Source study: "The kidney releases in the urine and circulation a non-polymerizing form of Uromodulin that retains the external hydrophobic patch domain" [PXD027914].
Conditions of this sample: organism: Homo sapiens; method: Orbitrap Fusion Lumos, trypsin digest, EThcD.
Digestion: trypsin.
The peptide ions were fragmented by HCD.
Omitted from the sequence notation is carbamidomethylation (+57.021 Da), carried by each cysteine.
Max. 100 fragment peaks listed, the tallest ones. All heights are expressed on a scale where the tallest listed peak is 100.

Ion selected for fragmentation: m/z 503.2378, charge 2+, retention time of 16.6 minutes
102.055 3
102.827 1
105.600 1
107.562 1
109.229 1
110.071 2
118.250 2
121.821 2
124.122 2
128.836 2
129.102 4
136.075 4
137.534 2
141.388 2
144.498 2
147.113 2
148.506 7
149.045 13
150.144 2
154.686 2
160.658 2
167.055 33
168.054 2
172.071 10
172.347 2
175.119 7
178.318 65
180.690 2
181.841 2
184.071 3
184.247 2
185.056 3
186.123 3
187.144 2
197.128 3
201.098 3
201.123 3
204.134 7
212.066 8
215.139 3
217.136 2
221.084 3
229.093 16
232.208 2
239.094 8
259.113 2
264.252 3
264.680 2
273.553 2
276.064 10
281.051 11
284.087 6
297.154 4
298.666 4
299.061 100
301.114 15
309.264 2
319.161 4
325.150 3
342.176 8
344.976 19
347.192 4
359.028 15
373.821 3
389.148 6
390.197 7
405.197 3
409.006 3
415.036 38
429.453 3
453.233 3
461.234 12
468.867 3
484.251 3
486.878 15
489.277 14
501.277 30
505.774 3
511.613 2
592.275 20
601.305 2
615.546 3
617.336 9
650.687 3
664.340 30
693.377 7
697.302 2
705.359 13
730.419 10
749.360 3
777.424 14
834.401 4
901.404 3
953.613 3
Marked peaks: [(147.113, "y1"), (204.134, "y2"), (319.161, "y3"), (390.197, "y4"), (461.234, "y5"), (592.275, "y6"), (705.359, "y7"), (834.401, "y8"), (172.071, "b2"), (301.114, "b3"), (129.102, "y1-H2O"), (186.123, "y2-H2O"), (284.087, "b3-NH3"), (102.055, "immonium E")]
Proposed peptides:
1. NGELMAADGK - 0.90
Monoisotopic mass: 1004.4597 Da; Explained intensity: 15%; Bond coverage: 8 of 9; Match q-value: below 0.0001; Observed mass: 1004.461 Da; Residues whose order the peaks leave open: N1-G2
Further peaks fit a co-eluting peptide: NNIYPQTR [z=2] - y1 175.119, b2 229.093, b3 342.176, y4 501.277, y5 664.340, y6 777.424